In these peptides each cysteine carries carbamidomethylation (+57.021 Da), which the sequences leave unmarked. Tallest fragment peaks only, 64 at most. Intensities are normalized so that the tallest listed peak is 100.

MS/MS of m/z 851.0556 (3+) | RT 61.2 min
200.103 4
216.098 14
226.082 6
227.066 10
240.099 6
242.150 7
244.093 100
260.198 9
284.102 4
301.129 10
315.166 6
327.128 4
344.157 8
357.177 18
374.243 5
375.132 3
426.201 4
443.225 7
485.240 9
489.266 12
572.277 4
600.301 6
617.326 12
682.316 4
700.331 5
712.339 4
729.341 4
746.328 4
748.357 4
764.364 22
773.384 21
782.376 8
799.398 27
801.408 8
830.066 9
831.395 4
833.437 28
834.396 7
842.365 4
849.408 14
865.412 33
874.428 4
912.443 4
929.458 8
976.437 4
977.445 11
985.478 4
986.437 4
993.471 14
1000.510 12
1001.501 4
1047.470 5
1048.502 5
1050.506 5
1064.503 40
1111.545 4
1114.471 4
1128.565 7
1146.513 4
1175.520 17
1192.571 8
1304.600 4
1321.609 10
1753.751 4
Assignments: [(260.198, "y2"), (374.243, "y3"), (489.266, "y4"), (617.326, "y5"), (764.364, "y6"), (865.412, "y7"), (993.471, "y8"), (1064.503, "y9"), (1192.571, "y10"), (1321.609, "y11"), (244.093, "b2"), (357.177, "b3"), (485.240, "b4"), (572.277, "b5"), (700.331, "b6"), (799.398, "b7"), (985.478, "b8"), (600.301, "y5-NH3"), (801.408, "y7-CH4SO"), (976.437, "y8-NH3"), (1000.510, "y9-CH4SO"), (1047.470, "y9-NH3"), (1128.565, "y10-CH4SO"), (1175.520, "y10-NH3"), (1304.600, "y11-NH3"), (226.082, "b2-H2O"), (227.066, "b2-NH3"), (682.316, "b6-H2O"), (782.376, "b7-NH3"), (216.098, "a2"), (200.103, "QA internal"), (242.150, "QI internal"), (301.129, "WN internal"), (315.166, "SQV internal"), (344.157, "QSQ internal"), (375.132, "NME internal"), (443.225, "QSQV internal")]
Likeliest peptide: DQIQSQVWNMEQAQTM(+15.99)QDNLK
Estimated probability: 99%
Modified residues: oxidation on M16; Chemical formula: C105H167N31O39S2; Calculated mass: 2550.1479 Da; Error: -1.1 ppm; Matched intensity: 73%; Bond coverage: 17 of 20; Organism: Sordaria macrospora; Residues the ladder does not order: D1-Q2, N9-M10, L20-K21

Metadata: Biological source: Sordaria macrospora. The sample: strain: R19027 (wild type); genotype: wild type; genome: PRJNA391581; material: mycelium; time: 7 days; medium: BMM liquid medium; method: trypsin digestion, pH 8. Proteins were subjected to digestion with trypsin.